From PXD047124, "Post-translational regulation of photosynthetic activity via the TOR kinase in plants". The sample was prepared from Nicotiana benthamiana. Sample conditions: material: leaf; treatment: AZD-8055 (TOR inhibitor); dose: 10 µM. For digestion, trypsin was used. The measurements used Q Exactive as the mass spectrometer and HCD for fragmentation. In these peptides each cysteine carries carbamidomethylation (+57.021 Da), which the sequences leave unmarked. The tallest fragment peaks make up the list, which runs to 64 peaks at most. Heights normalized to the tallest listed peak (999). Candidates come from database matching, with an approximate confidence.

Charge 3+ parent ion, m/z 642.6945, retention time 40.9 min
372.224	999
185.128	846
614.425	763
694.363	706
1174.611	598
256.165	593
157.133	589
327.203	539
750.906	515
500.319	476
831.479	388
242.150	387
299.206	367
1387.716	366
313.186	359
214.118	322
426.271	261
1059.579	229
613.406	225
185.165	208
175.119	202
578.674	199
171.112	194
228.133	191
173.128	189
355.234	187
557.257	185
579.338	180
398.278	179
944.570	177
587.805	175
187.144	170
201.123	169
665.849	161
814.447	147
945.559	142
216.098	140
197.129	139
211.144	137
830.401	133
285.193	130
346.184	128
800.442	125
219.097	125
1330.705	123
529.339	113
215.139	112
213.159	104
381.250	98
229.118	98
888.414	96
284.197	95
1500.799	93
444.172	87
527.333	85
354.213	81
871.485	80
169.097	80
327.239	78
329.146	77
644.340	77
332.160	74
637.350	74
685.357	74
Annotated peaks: a2 157.133; int AV 171.112; b2 185.128; int VL-CO 185.165; y2-NH3 201.123; int VL 213.159; int AAA 214.118; int LGG 228.133; int DI 229.118; y5-NH3++ 242.150; b3 256.165; int AVL 284.197; a4 299.206; int AAAV 313.186; b4 327.203; int GGVD 329.146; int IW(+31.99) 332.160; y4-H2O 354.213; int AAVL 355.234; y4 372.224; a5 398.278; b5 426.271; y5 500.319; y10++ 587.805; y6 613.406; y11++ 637.350; y12++ 665.849; y13-H2O++ 685.357; y13++ 694.363; y14++ 750.906; y15++ 800.442; y7-NH3 814.447; y7 831.479; y17++ 871.485; y8 944.570; y9 1059.579; y10 1174.611; y12 1330.705; y13 1387.716; y14 1500.799
ID: LAAAVLGGVDDIW(+31.99)IKPGAK
P(correct): 90%
Lower-ranked matches: none in contention
Calculated mass: 1925.0622 Da | Precursor mass error: -0.3 ppm | Intensity explained: 75% | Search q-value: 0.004 | From protein: Fibrillarin 2 (fib2, Q1EI36) | Residues whose order the peaks leave open: L1-A2, P16-K19